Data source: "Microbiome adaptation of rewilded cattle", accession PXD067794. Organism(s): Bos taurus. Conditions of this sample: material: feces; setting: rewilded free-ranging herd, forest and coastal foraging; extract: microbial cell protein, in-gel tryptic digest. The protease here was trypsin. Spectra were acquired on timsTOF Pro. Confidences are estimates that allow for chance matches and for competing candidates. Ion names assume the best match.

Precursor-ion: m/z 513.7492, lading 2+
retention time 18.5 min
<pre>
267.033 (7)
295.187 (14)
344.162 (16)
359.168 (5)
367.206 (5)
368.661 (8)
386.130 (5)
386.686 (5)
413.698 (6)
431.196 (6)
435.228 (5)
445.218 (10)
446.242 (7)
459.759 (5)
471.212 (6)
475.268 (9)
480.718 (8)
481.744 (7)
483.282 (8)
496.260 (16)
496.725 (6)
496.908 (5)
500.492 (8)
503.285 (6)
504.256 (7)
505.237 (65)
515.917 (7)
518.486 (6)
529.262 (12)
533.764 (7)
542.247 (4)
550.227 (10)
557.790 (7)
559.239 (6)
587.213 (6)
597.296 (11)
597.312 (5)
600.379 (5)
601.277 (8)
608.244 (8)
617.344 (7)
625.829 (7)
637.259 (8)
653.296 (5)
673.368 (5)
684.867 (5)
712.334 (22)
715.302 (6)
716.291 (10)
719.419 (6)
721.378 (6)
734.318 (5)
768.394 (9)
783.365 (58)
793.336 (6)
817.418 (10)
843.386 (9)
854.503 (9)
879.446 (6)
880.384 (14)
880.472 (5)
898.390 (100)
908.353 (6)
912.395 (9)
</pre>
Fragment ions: 496.260 is y3, 597.296 is y4, 712.334 is y5, 783.365 is y6, 898.390 is y7, 880.384 is b7, 715.302 is b6-H2O, 716.291 is b6-NH3, 505.237 is parent-NH3 2+
Ranking:
* KDADTW(ox)FK, favoured
Neutral mass: 1025.484 Da